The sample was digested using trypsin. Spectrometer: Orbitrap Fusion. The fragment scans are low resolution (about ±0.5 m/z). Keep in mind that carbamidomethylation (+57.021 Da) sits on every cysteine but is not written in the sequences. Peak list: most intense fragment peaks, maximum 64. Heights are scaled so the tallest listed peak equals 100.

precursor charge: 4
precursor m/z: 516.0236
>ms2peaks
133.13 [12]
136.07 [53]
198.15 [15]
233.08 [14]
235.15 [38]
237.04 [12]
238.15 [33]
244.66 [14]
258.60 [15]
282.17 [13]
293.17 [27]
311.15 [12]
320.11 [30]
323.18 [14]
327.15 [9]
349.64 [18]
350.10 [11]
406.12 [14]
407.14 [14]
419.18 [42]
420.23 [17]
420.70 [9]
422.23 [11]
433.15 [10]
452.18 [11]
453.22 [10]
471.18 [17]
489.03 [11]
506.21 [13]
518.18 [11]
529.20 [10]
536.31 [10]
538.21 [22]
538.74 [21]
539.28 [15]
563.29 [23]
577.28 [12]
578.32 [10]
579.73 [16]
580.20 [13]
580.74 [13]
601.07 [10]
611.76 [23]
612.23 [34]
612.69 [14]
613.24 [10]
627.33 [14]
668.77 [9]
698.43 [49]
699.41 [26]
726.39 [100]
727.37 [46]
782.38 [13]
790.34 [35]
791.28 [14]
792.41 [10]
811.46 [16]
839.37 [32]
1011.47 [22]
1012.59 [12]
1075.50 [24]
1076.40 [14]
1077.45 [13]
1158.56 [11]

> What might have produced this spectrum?
YVRPPIIFGDIYRPHAM(+15.99) 98%

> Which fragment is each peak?
y2 at 237.04, y4 at 471.18, y6 at 790.34, y7++ at 452.18, y9 at 1075.50, y9++ at 538.21, y10++ at 612.23, y11++ at 668.77, b3 at 419.18, b4++ at 258.60, b6 at 726.39, b7 at 839.37, b10 at 1158.56, b10++ at 579.73, a2 at 235.15, a6 at 698.43, a7 at 811.46, y5 or b11-H2O++ at 627.33, imm Y at 136.07, b6 M+1 at 727.37, y6 M+1 at 791.28, y9 M+1 at 1076.40

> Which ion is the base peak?
Peak m/z 726.39 -> b6: the first 6 residues (YVRPPI), charge 1+.